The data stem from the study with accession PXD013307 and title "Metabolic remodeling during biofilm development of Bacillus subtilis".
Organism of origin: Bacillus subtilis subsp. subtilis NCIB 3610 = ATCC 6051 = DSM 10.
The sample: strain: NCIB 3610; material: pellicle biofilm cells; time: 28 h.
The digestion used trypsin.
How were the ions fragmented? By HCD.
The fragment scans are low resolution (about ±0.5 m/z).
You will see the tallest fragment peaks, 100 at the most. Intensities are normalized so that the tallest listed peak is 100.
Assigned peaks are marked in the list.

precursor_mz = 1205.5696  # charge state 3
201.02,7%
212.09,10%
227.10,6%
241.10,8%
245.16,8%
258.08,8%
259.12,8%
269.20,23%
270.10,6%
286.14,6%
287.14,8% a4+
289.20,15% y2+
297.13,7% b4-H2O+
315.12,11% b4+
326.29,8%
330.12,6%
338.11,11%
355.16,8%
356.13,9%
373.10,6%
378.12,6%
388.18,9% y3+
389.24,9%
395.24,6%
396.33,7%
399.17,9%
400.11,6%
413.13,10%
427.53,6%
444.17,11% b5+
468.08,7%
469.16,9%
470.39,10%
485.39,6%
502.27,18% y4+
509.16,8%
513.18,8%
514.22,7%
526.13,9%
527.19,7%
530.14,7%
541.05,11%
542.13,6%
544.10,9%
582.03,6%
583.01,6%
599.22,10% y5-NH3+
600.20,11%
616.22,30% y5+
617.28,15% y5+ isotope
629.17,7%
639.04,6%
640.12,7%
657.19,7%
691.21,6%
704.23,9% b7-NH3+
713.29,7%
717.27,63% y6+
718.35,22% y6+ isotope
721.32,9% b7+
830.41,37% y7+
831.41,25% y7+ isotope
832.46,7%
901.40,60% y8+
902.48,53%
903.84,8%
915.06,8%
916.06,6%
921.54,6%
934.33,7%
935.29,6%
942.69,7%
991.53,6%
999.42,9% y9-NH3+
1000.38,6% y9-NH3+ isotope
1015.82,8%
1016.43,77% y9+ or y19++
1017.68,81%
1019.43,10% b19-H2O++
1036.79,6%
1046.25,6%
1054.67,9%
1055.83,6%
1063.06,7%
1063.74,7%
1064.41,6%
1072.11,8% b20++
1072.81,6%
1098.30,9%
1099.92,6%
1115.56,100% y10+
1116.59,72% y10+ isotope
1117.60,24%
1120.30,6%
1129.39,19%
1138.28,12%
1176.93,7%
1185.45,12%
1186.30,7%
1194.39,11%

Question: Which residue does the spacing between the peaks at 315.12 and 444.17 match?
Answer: Here the gap is 129.05, a match for glutamate (E) with its residue mass of 129.04.

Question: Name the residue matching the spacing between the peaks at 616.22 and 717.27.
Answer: The gap comes to 101.05. The residue that fits is threonine (T), residue mass 101.05.

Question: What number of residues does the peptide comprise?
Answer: It has 33 residues.

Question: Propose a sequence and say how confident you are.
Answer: GGAEENYDELRYEGFGPNGSMIIVDALTNNVNR - firm, 99%

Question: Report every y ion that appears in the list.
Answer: y2, y3, y4, y5, y6, y7, y8 and y10.

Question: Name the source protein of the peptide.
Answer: Probable transcriptional regulatory protein YeeI (yeeI, O31509), residues 73 to 105.

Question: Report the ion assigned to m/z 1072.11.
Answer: At m/z 1072.11 the ion is b20++, which denotes the first 20 residues (GGAEENYDELRYEGFGPNGS), charge 2+.